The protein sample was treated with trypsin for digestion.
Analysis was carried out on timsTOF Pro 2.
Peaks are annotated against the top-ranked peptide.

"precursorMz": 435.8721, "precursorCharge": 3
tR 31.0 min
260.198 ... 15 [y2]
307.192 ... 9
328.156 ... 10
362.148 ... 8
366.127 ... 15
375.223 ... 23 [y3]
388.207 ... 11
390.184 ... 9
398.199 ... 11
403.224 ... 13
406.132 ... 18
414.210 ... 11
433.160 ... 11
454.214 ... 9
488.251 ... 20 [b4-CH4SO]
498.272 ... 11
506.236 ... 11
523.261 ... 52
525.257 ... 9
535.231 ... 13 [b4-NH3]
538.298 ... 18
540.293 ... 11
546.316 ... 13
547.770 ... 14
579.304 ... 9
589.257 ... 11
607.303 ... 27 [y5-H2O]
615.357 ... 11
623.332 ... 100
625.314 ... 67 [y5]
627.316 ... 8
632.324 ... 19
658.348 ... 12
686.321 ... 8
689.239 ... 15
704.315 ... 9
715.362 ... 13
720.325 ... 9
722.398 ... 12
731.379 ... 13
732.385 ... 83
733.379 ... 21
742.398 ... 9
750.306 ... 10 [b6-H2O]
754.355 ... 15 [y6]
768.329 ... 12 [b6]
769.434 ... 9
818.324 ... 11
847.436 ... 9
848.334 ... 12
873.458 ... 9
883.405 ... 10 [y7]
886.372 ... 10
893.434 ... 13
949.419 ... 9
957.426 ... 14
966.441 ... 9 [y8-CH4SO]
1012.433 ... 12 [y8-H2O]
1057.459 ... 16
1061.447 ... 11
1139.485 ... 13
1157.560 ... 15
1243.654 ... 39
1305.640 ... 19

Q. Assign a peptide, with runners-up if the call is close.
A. FKM[Oxidation]EESYDLK, 99%

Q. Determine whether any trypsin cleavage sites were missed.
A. Total missed: 1 (after K2).

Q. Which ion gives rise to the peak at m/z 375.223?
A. The peak at m/z 375.223 belongs to y3, i.e. the last 3 residues (DLK), charge 1+.